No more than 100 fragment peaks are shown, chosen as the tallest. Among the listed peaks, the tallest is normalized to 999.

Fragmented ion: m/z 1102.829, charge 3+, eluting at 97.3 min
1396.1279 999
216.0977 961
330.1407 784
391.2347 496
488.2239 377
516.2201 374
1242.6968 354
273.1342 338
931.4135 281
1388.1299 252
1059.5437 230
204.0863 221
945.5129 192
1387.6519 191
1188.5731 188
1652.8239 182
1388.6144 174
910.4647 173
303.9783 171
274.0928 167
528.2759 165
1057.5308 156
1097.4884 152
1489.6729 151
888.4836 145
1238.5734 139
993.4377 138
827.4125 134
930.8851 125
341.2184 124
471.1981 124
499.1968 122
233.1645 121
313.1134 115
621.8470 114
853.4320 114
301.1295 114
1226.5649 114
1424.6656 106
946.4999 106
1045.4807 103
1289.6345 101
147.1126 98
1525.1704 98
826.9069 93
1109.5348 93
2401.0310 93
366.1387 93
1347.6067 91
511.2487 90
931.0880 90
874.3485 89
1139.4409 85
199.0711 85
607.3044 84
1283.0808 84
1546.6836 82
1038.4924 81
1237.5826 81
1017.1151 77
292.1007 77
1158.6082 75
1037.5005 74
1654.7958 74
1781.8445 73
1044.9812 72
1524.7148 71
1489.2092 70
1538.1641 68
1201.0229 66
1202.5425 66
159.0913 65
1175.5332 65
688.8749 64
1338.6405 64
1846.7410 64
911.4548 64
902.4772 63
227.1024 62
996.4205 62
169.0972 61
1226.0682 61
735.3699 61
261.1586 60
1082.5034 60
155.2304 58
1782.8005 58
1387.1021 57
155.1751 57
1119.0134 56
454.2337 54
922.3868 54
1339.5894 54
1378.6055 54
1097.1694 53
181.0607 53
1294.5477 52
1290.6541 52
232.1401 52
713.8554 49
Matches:
1. SQNWPENTNFC(cam)FEPEHMVNPIQTDPFK - 99%
Elemental formula: C147H208N38O46S2
Calculated mass: 3305.4546 Da
Explained intensity: 50%
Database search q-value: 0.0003
Source protein: Microtubule-associated protein 4 (MAP4, P36225)
Peptide ends: one end was not made by the enzyme
Order not fixed by the main ion series: S1-Q2, N9-F10, C11-F12, P14-E15, P20-I21, T23-D24, P25-F26
Assignments: 147.1126 (y1), 159.0913 (imm(W)), 199.0711 (b2-NH3), 216.0977 (b2), 227.1024 (internal PE), 273.1342 (internal NW-CO), 301.1295 (internal NW), 313.1134 (b3-NH3), 330.1407 (b3), 391.2347 (y3), 488.2239 (a4), 499.1968 (b4-NH3), 516.2201 (b4), 607.3044 (y5), 713.8554 (y12++), 735.3699 (y6), 826.9069 (y14++), 827.4125 (y14++ isotope), 945.5129 (y8), 1044.9812 (y17++), 1045.4807 (y17++ isotope), 1059.5437 (y9), 1158.6082 (y10), 1175.5332 (y19++), 1226.0682 (y20++), 1226.5649 (y20++ isotope), 1283.0808 (y21++), 1289.6345 (y11), 1347.6067 (y22++), 1387.1021 (y23-H2O++), 1396.1279 (y23++), 1652.8239 (y14), 1781.8445 (y15)

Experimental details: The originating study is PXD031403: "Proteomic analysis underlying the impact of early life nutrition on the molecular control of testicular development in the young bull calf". Biological source: Bos taurus. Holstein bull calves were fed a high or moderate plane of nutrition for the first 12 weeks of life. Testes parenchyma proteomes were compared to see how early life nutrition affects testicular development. Sample conditions: material: testes parenchyma. Proteins were cut into peptides with trypsin. The mass spectrometer used was Q Exactive, with HCD as the fragmentation method.